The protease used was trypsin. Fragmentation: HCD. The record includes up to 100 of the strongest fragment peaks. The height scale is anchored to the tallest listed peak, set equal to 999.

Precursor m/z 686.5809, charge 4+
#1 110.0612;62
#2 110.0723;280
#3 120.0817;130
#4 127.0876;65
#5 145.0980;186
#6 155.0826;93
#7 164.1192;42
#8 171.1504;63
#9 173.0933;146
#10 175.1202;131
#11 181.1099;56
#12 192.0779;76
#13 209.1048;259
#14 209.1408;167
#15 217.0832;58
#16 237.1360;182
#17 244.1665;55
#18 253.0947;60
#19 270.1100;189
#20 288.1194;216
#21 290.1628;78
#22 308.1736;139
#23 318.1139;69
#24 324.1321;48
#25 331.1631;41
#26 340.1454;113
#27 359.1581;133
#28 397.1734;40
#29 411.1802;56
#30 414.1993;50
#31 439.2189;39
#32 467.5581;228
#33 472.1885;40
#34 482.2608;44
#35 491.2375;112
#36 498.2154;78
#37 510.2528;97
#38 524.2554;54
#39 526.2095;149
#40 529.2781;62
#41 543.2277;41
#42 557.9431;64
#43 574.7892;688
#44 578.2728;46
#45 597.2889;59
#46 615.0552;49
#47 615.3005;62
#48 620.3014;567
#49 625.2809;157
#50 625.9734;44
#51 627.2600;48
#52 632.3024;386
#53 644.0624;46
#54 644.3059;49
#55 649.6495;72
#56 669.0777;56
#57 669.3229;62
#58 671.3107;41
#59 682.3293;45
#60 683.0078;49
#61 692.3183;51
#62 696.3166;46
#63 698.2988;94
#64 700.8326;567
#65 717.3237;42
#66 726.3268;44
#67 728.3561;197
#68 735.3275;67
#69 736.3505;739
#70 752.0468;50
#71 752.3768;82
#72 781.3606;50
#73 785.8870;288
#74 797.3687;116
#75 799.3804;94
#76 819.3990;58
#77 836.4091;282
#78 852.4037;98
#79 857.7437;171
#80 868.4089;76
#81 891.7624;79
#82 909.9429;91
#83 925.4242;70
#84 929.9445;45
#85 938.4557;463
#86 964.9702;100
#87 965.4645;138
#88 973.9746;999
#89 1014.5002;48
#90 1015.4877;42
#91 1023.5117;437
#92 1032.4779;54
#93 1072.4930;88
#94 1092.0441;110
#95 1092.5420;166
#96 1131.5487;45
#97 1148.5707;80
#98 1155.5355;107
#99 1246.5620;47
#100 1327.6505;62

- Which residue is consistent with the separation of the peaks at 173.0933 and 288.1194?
  Peak-to-peak difference 115.0261; matches aspartate (D), residue mass 115.0269.

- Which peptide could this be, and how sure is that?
  ATDAMAHVAGFTVAHDVSARDWQMR - firm, 99%

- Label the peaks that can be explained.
  imm(H) 110.0723, imm(F) 120.0817, a2 145.0980, b2-H2O 155.0826, b2 173.0933, y1 175.1202, internal-AH-CO 181.1099, internal-AH 209.1048, internal-HV-CO 209.1408, internal-TD 217.0832, internal-HV 237.1360, internal-HD 253.0947, b3-H2O 270.1100, b3 288.1194, internal-AHV 308.1736, internal-DAM 318.1139, internal-AHD 324.1321, a4 331.1631, internal-MAH 340.1454, b4 359.1581, internal-AMAH 411.1802, y11 3+ 467.5581, b5-H2O 472.1885, y12 3+ 491.2375, y13 3+ 524.2554, b6-H2O 543.2277, y14 3+ 557.9431, y9 2+ 574.7892, b12-H2O 2+ 578.2728, y4 620.3014, y16 3+ 625.9734, y10 2+ 632.3024, y17 3+ 649.6495, p-NH3 4+ 682.3293, y11-NH3 2+ 692.3183, b7 698.2988, y11 2+ 700.8326, y5-H2O 717.3237, y19 3+ 728.3561, y5 735.3275, y12 2+ 736.3505, y20 3+ 752.0468, y20 3+ isotope 752.3768, y13 2+ 785.8870, b8 797.3687, y22 3+ 819.3990, y14 2+ 836.4091, y23 3+ 857.7437, b9 868.4089, y15 2+ 909.9429, b10 925.4242, y16-NH3 2+ 929.9445, y16 2+ 938.4557, y17-H2O 2+ 964.9702, y17-NH3 2+ 965.4645, y17 2+ 973.9746, y18-H2O 2+ 1014.5002, y18 2+ 1023.5117, y8-NH3 1032.4779, b11 1072.4930, y19 2+ 1092.0441, y19 2+ isotope 1092.5420, y9-NH3 1131.5487, y9 1148.5707, b22 2+ 1155.5355, y10-NH3 1246.5620

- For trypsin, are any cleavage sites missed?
  Yes, 1: after R20.

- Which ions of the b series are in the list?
  b2, b3, b4, b7, b8, b9, b10, b11 and b22.

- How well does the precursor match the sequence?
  +6.9 ppm, based on a calculated m/z of 686.5761.

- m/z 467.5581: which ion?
  The peak at m/z 467.5581 is the ion y11 3+, which here means the last 11 residues (HDVSARDWQMR), charge 3+.